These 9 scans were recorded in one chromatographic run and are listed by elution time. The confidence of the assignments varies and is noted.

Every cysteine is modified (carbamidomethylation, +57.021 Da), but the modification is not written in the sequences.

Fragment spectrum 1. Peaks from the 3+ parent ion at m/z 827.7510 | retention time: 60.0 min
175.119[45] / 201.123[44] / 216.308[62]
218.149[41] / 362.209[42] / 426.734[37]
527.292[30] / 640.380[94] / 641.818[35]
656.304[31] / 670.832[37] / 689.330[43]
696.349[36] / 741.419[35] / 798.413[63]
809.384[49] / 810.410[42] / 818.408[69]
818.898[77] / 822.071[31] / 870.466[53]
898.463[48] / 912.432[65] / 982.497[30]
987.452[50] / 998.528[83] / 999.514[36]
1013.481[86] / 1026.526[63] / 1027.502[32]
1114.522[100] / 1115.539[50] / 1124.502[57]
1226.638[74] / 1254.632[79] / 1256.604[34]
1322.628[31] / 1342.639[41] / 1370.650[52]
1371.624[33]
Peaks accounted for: 696.35 y5+ | 912.43 y7+ +SE | 1013.48 y8+ +T | 1114.52 y9+ +T | 1342.64 y11+ +DI | 527.29 b4+ | 640.38 b5+ +I | 898.46 b7+ +T[Formyl]E | 1026.53 b8+ +Q | 1254.63 b10+ +LD | 870.47 a7+ | 998.53 a8+ | 1226.64 a10+ | 822.07 prec-NH3+++
Likeliest peptide: RIQEIT[Formyl]EQLDITTSEYEKEK (35%); or RIQEITEQLDIT[Formyl]TSEYEKEK (10%)

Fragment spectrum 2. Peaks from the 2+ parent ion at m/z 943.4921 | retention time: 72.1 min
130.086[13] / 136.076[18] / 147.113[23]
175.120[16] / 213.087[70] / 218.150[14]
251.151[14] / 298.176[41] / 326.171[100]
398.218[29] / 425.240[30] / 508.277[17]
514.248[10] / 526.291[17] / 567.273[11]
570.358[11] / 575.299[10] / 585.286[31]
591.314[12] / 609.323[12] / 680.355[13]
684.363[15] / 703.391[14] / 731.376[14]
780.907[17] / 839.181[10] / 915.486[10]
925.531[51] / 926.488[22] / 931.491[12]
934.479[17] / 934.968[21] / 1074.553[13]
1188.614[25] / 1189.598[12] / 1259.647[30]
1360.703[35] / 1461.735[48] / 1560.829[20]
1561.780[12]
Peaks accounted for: 147.11 y1+ +K | 218.15 y2+ +A | 575.30 y5+ +EDI | 703.39 y6+ +K | 1188.61 y10+ | 1259.65 y11+ +A | 1360.70 y12+ +T | 1461.74 y13+ +T | 731.38 y13++ | 1560.83 y14+ +V | 780.91 y14++ | 213.09 b2+ +[Delta:H(2)C(2)]-EG | 326.17 b3+ +I | 425.24 b4+ +V | 526.29 b5+ +T | 130.09 y1-NH3+ | 508.28 b5-H2O+ | 609.32 b6-H2O+ | 680.36 b7-H2O+ | 298.18 a3+ | 934.48 prec-H2O++ | 934.97 prec-NH3++
Likeliest peptide: [Delta:H(2)C(2)]-EGIVTTAEQDIKEDIAK (90%)
PTMs: an acetaldehyde adduct on the N-terminus
Error: +0.9 ppm
Backbone bonds with an ion: 10 of 16

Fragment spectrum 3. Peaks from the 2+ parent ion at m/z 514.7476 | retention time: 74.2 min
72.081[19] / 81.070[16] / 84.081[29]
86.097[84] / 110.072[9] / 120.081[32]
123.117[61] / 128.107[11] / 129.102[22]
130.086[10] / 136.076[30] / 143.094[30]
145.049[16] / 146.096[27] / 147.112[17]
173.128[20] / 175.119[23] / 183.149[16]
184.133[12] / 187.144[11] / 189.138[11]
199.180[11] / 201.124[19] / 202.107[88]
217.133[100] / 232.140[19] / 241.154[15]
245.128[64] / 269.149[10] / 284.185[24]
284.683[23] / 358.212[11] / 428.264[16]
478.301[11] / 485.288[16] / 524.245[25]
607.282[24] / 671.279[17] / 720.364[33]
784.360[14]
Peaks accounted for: 175.12 y1+ +R | 232.14 y2+ +G | 524.25 y4+ +YE | 671.28 y5+ +M[Oxidation] | 784.36 y6+ +L | 245.13 b2+ +[Delta:H(2)C(2)]-FA | 358.21 b3+ +L | 607.28 y5-CH4SO+ | 720.36 y6-CH4SO+ | 146.10 a1+ | 217.13 a2+ | 86.10 L/I immonium | 120.08 F immonium | 136.08 Y immonium
Likeliest peptide: [Delta:H(2)C(2)]-FALM[Oxidation]YEGR (80%)

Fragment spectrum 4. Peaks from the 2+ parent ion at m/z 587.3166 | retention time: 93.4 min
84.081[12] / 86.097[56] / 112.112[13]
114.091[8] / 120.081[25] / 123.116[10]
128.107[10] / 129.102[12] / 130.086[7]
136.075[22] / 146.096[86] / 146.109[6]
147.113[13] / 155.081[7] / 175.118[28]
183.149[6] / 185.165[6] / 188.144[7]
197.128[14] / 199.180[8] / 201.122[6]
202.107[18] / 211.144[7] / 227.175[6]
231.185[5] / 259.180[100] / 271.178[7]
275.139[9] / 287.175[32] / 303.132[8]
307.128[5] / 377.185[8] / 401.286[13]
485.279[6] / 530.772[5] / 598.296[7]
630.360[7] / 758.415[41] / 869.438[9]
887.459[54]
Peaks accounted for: 175.12 y1+ +R | 401.29 y3+ +IL | 630.36 y5+ +ND | 758.42 y7+ +GA | 887.46 y8+ +E | 287.18 b2+ +[Delta:H(2)C(2)]-IF | 271.18 y2-NH3+ | 869.44 y8-H2O+ | 112.11 a1+ | 259.18 a2+ | 199.18 IL-CO internal | 227.18 IL internal | 86.10 L/I immonium | 120.08 F immonium
Likeliest peptide: [Delta:H(2)C(2)]-IFEGANDILR (75%)

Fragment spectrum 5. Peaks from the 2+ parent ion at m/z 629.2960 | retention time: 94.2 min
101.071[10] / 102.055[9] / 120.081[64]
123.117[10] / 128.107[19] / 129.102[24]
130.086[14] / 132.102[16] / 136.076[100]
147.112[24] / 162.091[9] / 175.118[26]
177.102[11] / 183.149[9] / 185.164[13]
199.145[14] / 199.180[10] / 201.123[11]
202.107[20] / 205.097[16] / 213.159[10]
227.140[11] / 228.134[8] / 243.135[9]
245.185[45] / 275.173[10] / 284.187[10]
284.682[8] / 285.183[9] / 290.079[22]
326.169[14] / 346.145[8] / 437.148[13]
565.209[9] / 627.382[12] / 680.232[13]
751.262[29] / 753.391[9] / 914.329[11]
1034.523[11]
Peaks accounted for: 132.10 y1+ +L | 245.19 y2+ +L | 290.08 b2+ +CE | 437.15 b3+ +F | 565.21 b4+ +Q | 680.23 b5+ +D | 751.26 b6+ +A | 914.33 b7+ +Y | 185.16 VL-CO internal | 213.16 VL internal | 101.07 Q immonium | 102.06 E immonium | 120.08 F immonium | 136.08 Y immonium
Likeliest peptide: CEFQDAYVLL (99%)
PTMs: only the fixed ones
Formula: C57H84N12O18S
Error: +2.2 ppm
Backbone bonds with an ion: 8 of 9

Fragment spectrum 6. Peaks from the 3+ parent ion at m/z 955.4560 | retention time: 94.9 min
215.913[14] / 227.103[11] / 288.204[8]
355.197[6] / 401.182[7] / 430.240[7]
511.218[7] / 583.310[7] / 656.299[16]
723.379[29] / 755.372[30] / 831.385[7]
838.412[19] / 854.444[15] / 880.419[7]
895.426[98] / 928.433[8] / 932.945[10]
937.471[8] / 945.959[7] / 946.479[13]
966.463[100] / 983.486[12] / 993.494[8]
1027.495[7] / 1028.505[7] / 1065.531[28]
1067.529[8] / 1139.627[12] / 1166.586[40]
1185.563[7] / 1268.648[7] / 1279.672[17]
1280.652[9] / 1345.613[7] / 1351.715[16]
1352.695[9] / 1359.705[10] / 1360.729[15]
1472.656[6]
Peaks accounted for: 1139.63 y10+ | 1351.72 y12+ +PD
Likeliest peptide: ATEDEEQ[Deamidated]EQIPELPDPNLEMGILPR (25%); or ATEDEEQEQ[Deamidated]IPELPDPNLEMGILPR (20%)

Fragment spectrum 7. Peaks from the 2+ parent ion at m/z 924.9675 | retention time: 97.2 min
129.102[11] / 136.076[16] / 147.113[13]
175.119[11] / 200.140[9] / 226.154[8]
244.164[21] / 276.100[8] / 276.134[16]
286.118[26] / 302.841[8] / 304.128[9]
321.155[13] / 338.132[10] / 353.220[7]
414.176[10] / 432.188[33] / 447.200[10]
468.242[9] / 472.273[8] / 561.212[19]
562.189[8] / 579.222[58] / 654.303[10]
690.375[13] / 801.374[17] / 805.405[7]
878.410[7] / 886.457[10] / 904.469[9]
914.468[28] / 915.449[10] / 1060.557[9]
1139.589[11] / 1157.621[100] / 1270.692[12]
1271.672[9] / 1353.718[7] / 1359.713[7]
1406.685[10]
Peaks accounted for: 147.11 y1+ +K | 244.16 y2+ +P | 690.38 y6+ | 805.41 y7+ +D | 904.47 y8+ +V | 1060.56 y10+ +GV | 1157.62 y11+ +P | 1270.69 y12+ +I | 304.13 b2+ +[Acetyl]-NF | 432.19 b3+ +Q | 579.22 b4+ +M[Oxidation] | 129.10 y1-H2O+ | 226.15 y2-H2O+ | 886.46 y8-H2O+ | 1139.59 y11-H2O+ | 286.12 b2-H2O+ | 414.18 b3-H2O+ | 561.21 b4-H2O+ | 562.19 b4-NH3+ | 276.13 a2+ | 276.10 QM[Oxidation] internal | 353.22 PGVV internal | 468.24 PGVVD internal
Likeliest peptide: [Acetyl]-NFQM[Oxidation]IPGVVDGEFLPK (80%)

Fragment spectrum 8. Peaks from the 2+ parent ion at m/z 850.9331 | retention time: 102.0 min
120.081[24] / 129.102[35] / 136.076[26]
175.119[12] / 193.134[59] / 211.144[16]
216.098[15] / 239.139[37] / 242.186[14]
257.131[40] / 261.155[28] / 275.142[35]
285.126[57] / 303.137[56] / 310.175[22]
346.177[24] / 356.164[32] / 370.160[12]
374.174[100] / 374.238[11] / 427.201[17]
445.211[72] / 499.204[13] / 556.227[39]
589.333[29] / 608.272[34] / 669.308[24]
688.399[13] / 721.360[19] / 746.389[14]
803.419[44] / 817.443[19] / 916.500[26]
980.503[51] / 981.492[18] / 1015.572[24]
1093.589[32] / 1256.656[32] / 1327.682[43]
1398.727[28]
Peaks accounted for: 261.16 y2+ +KN | 374.24 y3+ +L | 589.33 y5+ +SQ | 688.40 y6+ +V | 817.44 y7+ +E | 980.50 y8+ +Y | 1093.59 y9+ +L | 1256.66 y10+ +Y | 1327.68 y11+ +A | 1398.73 y12+ +A | 303.14 b2+ +[Acetyl]-M[Oxidation]L | 374.17 b3+ +A | 445.21 b4+ +A | 608.27 b5+ +Y | 721.36 b6+ +L | 239.14 b2-CH4SO+ | 285.13 b2-H2O+ | 310.18 b3-CH4SO+ | 356.16 b3-H2O+ | 427.20 b4-H2O+ | 275.14 a2+ | 346.18 a3+ | 216.10 SQ internal | 242.19 LK internal | 136.08 Y immonium
Likeliest peptide: [Acetyl]-M[Oxidation]LAAYLYEVSQLKN (60%)

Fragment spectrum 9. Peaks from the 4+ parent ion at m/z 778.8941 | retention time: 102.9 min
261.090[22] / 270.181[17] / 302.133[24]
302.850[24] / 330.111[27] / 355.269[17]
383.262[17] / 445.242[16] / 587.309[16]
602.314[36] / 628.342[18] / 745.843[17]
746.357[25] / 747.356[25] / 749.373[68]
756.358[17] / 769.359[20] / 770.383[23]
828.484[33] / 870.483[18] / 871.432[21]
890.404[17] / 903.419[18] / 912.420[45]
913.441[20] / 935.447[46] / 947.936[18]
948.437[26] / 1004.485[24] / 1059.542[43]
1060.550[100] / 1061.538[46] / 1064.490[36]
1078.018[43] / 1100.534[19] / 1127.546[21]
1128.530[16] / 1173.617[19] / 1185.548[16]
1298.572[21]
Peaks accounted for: 828.48 y7+ | 912.42 y16++ | 947.94 y17++ +A | 1004.49 y18++ +I | 1078.02 y19++ +F | 1127.55 y20++ +V | 302.13 b3+ +TAE | 746.36 b7+ | 747.36 y13-NH3++ | 903.42 y16-H2O++ | 445.24 LSPF internal | 948.44 y17++ isotope
Likeliest peptide: TAELSPFIVFIAPTDQGTQTEALQQLQK plus a calcium ion in place of two protons (+37.947 Da), site not determined (40%)

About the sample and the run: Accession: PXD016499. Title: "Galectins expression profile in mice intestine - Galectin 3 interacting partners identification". Taxon: Mus musculus. Conditions of this sample: strain: C57BL/6; material: jejunum enterocytes. The protease used was trypsin. For these spectra the fragmentation method was HCD.